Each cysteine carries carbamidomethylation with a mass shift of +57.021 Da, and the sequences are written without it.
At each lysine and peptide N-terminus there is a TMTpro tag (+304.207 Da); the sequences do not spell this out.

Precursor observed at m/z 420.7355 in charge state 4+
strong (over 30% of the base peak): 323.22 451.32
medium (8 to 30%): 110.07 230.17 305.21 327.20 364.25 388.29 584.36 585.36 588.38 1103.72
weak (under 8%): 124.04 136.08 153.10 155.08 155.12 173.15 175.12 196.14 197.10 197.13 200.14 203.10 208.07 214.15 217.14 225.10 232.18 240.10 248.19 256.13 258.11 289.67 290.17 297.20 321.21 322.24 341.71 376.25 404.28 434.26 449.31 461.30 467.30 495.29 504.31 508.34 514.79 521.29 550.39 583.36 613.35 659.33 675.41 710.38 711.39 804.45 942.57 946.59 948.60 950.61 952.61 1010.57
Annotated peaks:
mz,ion
451.32,y1+ +K
588.38,y2+ +H
675.41,y3+ +S
804.45,y4+ +E
514.79,y6-NH3++
110.07,imm H
305.21,cleaved tag
Peptide: NSEQIESHK (95%)
PTMs: only the fixed ones
Formula: C59[13C]14H120N16[15N]4O24
Precursor mass error: -0.4 ppm
Protein match: Leucine-rich repeat flightless-interacting protein 1 (Lrrfip1, Q3UZ39)
Position in protein: 328-336
Taxon: Mus musculus
Order not fixed by the main ion series: N1-I5

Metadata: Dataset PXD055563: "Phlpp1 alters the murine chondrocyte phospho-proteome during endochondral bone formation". The analysed material came from Mus musculus. Sample conditions: material: chondrocytes; extract: total protein (unenriched); fraction: 08. The protein sample was treated with trypsin for digestion. Spectra from Orbitrap Fusion Lumos.